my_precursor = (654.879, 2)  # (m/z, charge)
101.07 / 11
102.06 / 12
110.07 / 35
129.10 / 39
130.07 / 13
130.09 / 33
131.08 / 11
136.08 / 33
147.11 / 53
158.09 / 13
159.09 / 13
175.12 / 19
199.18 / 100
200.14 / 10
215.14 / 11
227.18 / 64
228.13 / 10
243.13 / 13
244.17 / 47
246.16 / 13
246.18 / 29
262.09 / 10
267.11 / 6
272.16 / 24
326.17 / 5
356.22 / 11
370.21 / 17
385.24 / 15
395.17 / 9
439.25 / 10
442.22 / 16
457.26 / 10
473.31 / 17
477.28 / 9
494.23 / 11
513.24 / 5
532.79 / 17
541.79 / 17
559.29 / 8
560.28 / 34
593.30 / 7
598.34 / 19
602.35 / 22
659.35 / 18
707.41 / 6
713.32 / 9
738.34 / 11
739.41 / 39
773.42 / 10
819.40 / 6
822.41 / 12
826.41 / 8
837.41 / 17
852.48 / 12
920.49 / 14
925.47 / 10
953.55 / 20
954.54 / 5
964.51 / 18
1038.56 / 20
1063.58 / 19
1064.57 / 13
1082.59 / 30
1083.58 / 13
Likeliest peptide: LLETLHEGAVVK
Posterior probability: 99%
Modified residues: none
Calculated mass: 1307.7449 Da
Bonds covered: 10 of 11
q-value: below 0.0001
Measured neutral mass: 1307.743 Da
Residues the ladder does not order: G8-A9
Assigned peaks: {"102.06": "imm E", "110.07": "imm H", "129.10": "y1-H2O+", "130.09": "y1-NH3+", "147.11": "y1+", "199.18": "a2+", "215.14": "int TL", "227.18": "b2+", "228.13": "int GAV", "243.13": "int LE", "246.18": "y2+", "267.11": "int HE", "356.22": "b3+", "370.21": "y7++", "395.17": "int HEGA", "439.25": "b4-H2O+", "457.26": "b4+", "473.31": "y5+", "477.28": "y9++", "532.79": "y10-H2O++", "541.79": "y10++", "598.34": "y11++", "602.35": "y6+", "707.41": "b6+", "739.41": "y7+", "852.48": "y8+", "953.55": "y9+", "964.51": "b9+", "1063.58": "b10+", "1064.57": "y10-H2O+", "1082.59": "y10+"}

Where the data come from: Enzyme used for proteolysis: trypsin. Acquisition was done on Q Exactive.